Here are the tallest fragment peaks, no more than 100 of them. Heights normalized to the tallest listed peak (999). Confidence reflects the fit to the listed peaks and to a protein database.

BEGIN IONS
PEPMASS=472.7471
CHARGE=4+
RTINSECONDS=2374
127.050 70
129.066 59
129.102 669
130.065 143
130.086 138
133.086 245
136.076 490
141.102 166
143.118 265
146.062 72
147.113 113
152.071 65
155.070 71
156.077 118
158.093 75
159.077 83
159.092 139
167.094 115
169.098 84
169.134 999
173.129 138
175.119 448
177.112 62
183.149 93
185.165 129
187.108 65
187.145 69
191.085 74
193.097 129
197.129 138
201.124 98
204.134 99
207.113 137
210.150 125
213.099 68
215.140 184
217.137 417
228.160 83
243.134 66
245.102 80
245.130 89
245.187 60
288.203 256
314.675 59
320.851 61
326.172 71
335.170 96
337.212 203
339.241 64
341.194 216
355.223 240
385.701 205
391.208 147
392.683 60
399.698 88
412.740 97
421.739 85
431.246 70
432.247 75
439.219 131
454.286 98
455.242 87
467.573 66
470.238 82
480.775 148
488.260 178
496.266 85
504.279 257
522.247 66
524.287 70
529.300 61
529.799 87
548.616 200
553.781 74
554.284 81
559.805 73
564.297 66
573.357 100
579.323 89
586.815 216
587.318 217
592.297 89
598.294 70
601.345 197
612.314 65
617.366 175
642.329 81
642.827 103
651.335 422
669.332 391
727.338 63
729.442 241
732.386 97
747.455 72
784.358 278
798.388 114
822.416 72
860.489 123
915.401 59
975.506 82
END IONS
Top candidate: LMSFRPIKMDAQEH(cam)K
Confidence in the match: likely, 75%
Runners-up: something unlisted, unlikely, 25%
Measured neutral mass: 1886.959 Da
Peak identities:
129.102  y1-H2O
130.086  y1-NH3
147.113  y1
217.137  a2
245.130  b2
335.170  y5^2
341.194  y2
392.683  y6^2
470.238  y3
522.247  y8^2
548.616  y13^3
592.297  y14^3
598.294  y4
669.332  y5
732.386  b6
784.358  y6
822.416  y13^2
915.401  y7

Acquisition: Biological source: Homo sapiens. Experimental condition: material: lens fiber cells; extract: urea-insoluble fraction; lens region: inner nucleus. Proteolysis: trypsin. These are HCD spectra acquired on Q Exactive.